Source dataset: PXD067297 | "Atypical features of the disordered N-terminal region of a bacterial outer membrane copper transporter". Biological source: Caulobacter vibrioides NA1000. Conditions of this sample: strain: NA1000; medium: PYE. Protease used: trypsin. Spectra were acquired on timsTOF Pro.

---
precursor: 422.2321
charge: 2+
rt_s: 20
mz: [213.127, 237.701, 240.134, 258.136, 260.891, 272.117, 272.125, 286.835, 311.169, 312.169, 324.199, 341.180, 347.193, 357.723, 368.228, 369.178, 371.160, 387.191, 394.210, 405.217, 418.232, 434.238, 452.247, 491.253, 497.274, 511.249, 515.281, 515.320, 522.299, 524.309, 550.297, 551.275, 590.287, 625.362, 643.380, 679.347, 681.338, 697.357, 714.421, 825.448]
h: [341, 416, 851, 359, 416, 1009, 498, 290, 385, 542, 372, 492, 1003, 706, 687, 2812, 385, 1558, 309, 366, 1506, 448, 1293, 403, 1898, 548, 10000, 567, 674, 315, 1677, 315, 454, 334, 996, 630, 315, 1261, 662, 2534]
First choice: EAKPAAEK, 99%
Theoretical neutral mass: 842.4498 Da; Error: -0.2 ppm; Intensity explained: 63%; Bonds covered: 6 of 7; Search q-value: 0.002; Protein match: TonB-dependent receptor (CCNA_03249, A0A0H3CBW4); Organism: Caulobacter vibrioides; Termini: one end was not made by the enzyme; Order not shown by the fragments: A6-E7
Peak annotations:
ion	m/z
b5-H2O++	240.134
int AAE	272.125
b3-H2O	311.169
y3	347.193
int AKPA	368.228
int PAAE	369.178
y4	418.232
b5	497.274
y5	515.281
b6-H2O	550.297
b6-NH3	551.275
y6-H2O	625.362
y6	643.380
b7-H2O	679.347
b7	697.357
y7	714.421